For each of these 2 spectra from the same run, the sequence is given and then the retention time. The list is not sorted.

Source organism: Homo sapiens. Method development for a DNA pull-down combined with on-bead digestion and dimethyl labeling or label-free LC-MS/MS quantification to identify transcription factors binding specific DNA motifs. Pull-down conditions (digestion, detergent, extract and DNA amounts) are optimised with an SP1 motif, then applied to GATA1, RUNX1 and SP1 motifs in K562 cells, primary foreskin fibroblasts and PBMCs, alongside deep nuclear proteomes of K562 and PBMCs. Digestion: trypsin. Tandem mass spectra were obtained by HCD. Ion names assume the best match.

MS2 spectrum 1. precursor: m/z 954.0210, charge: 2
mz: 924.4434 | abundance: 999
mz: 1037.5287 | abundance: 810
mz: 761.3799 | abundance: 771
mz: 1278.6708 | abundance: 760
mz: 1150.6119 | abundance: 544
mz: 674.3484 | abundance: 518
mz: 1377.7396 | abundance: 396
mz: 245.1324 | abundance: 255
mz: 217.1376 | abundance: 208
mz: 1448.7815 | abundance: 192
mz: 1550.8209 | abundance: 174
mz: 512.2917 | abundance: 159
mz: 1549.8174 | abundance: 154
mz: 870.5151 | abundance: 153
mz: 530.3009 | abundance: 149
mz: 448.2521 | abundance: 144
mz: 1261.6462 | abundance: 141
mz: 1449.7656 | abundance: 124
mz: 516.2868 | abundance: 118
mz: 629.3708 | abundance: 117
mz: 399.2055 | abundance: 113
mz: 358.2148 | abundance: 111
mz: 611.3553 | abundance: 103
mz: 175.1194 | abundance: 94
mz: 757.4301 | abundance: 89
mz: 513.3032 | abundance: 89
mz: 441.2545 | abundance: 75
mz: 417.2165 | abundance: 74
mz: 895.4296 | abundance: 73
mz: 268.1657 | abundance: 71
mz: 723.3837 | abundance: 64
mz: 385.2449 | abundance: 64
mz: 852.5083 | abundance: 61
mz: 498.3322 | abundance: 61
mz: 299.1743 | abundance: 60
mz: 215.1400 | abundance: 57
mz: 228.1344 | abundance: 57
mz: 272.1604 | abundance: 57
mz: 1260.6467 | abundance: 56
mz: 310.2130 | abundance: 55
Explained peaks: 175.1194 is y1+ | 448.2521 is y4+ | 674.3484 is y6+ | 761.3799 is y7+ | 924.4434 is y8+ | 1037.5287 is y9+ | 1150.6119 is y10+ | 1278.6708 is y11+ | 1377.7396 is y12+ | 1448.7815 is y13+ | 1549.8174 is y14+ | 245.1324 is b2+ | 358.2148 is b3+ | 530.3009 is b5+ | 629.3708 is b6+ | 757.4301 is b7+ | 870.5151 is b8+ | 1261.6462 is y11-NH3+ | 441.2545 is b4-H2O+ | 512.2917 is b5-H2O+ | 611.3553 is b6-H2O+ | 852.5083 is b8-H2O+ | 217.1376 is a2+ | 215.1400 is internal LT | 228.1344 is internal VQ | 272.1604 is internal TAV | 299.1743 is internal AVQ | 385.2449 is internal LTAV | 1550.8209 is y14+ isotope
Proposed peptide: MLLTAVQLLYSPESSVR
Conf.: confident, 99%
Lower-ranked matches: none found
RT (min): 110.0

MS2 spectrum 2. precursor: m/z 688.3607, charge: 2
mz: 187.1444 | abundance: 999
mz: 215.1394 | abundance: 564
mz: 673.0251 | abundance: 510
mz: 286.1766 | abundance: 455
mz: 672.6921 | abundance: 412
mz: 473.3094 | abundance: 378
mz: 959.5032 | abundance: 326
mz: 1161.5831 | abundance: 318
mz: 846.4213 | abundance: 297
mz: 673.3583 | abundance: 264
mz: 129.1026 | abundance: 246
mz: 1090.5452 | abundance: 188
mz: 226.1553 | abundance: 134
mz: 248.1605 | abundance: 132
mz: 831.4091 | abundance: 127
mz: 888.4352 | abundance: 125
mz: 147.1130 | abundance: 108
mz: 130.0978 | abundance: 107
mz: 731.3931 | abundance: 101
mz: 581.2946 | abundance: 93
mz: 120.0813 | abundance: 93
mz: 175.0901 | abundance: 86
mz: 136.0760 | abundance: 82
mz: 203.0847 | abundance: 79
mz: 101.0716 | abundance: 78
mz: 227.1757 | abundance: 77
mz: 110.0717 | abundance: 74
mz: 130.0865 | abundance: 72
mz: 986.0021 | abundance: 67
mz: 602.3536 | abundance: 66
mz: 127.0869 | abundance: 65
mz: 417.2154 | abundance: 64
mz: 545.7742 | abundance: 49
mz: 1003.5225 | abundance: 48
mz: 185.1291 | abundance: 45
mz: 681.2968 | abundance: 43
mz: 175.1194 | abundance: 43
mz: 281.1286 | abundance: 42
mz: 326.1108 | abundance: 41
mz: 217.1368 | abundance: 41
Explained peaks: 147.1130 is y1+ | 248.1605 is y2+ | 473.3094 is y4+ | 602.3536 is y5+ | 731.3931 is y6+ | 846.4213 is y7+ | 959.5032 is y8+ | 1090.5452 is y9+ | 545.7742 is y9++ | 1161.5831 is y10+ | 581.2946 is y10++ | 215.1394 is b2+ | 286.1766 is b3+ | 417.2154 is b4+ | 129.1026 is y1-H2O+ | 130.0865 is y1-NH3+ | 187.1444 is a2+ | 175.0901 is internal AM-CO | 185.1291 is internal LA | 203.0847 is internal AM | 226.1553 is internal PK
Proposed peptide: TLAMLDEEPKTK
Conf.: confident, 99%
Lower-ranked matches: none found
RT (min): 46.0